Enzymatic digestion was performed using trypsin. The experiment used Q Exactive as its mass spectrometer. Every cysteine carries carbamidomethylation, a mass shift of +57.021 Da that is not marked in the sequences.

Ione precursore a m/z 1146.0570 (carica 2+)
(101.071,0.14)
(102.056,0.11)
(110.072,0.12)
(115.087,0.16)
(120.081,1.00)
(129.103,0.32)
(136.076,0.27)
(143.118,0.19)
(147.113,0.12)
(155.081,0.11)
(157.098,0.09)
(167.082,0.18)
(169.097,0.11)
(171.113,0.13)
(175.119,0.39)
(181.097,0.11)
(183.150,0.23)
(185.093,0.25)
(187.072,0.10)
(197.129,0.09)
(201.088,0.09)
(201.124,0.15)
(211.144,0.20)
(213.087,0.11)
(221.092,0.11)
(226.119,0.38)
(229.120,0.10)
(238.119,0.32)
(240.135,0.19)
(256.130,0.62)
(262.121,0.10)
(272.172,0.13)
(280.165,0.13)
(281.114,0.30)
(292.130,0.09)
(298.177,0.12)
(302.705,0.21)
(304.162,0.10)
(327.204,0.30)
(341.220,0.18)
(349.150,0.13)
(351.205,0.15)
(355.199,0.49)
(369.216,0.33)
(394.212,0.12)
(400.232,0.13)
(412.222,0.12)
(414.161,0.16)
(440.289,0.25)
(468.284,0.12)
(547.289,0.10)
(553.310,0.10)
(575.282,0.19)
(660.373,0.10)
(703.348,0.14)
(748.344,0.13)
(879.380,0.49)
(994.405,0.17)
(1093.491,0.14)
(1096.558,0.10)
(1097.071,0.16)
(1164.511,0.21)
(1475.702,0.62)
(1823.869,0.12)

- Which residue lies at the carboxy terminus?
  Arginine, R.

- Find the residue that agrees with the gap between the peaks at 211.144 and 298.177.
  Taking the difference yields 87.033, in agreement with serine (S), residue mass 87.032.

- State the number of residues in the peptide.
  Residue count: 21.

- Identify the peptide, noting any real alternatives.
  IPSAVGYQPTLAVDMGQMQER (high)

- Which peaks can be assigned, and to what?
  immonium Q at 101.071; immonium E at 102.056; immonium Y at 136.076; y1 at 175.119; a2 at 183.150; b2 at 211.144; int. PSA-18 at 238.119; int. PSA at 256.130; b3-18 at 280.165; b3 at 298.177; y2 at 304.162; a4 at 341.220; int. GYQ at 349.150; b4-18 at 351.205; int. PSAV at 355.199; b4 at 369.216; int. PSAVG at 412.222; a5 at 440.289; b5 at 468.284; int. PSAVGY at 575.282; y6 at 748.344; y7 at 879.380; y8 at 994.405; y9 at 1093.491; y10 at 1164.511; y13 at 1475.702; y16 at 1823.869

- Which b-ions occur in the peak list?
  b2, b3, b4 and b5.